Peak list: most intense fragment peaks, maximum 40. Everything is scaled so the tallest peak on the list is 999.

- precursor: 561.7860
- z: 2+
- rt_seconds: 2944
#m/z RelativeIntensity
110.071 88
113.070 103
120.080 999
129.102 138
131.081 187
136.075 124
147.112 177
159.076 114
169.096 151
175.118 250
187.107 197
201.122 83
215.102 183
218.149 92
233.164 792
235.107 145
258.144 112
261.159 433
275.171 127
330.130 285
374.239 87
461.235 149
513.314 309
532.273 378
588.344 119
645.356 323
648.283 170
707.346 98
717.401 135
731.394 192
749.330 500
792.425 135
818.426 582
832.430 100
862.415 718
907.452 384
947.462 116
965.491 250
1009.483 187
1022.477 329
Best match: LFLTEEDQK (99%)
Modifications: none
Theoretical neutral mass: 1121.5605 Da
Precursor error: -2.7 ppm
Explained intensity: 44%
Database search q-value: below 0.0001
Order taken from the database: E5-D7
Fragment ions: immonium F = 120.080, a_2 = 233.164, y_7 = 862.415, y_6 = 749.330, b_2 = 261.159, y_8 = 1009.483, y_1 = 147.112, y_5 = 648.283, y_1-18 = 129.102, y_2 = 275.171, y_2-17 = 258.144, b_3 = 374.239

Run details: The sample was prepared from Homo sapiens. Experimental condition: material: retinal pigment epithelium, organelle-enriched fraction; clinical group: no AMD (Minnesota Grading System stage 1). The digest was prepared with trypsin. The spectra were recorded on Orbitrap Fusion Lumos.